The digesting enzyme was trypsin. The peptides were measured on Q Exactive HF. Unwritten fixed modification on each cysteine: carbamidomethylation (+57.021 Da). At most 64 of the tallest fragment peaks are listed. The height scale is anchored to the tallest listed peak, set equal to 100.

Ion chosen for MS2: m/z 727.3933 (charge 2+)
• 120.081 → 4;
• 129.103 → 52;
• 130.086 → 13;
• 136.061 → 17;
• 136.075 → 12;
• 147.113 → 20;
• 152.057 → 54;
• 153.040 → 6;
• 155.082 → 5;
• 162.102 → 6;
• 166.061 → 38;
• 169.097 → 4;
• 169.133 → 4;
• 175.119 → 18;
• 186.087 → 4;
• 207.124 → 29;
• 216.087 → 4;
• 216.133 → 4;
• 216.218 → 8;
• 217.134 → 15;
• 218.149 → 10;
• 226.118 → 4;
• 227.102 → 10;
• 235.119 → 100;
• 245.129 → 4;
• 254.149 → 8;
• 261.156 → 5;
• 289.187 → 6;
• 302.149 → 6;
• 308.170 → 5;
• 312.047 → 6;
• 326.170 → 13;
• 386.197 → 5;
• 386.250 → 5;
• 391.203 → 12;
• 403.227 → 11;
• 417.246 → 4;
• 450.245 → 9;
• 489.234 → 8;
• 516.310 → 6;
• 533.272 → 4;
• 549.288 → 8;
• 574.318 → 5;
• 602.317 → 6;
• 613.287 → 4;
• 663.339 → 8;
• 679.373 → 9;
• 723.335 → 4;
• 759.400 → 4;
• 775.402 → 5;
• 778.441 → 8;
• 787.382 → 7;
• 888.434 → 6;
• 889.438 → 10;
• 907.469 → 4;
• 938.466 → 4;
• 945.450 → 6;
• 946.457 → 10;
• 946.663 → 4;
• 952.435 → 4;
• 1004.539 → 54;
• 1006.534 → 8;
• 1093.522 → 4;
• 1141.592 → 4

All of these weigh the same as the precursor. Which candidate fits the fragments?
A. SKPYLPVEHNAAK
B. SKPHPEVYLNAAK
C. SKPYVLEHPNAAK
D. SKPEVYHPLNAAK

SKPHPEVYLNAAK, listed as B. The matched b and y ions number 6 for A, 13 for B, 6 for C and 8 for D.

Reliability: very high, 99%
Ions assigned: 147.113 [y1]; 218.149 [y2]; 289.187 [y3]; 403.227 [y4]; 516.310 [y5]; 679.373 [y6]; 778.441 [y7]; 1004.539 [y9]; 1141.592 [y10]; 216.133 [b2]; 450.245 [b4]; 775.402 [b7]; 938.466 [b8]; 129.103 [y1-18]; 130.086 [y1-17]; 386.197 [y4-17]; 326.170 [internal PEV]; 489.234 [internal PEVY]; 602.317 [internal PEVYL]; 136.075 [imm(Y)]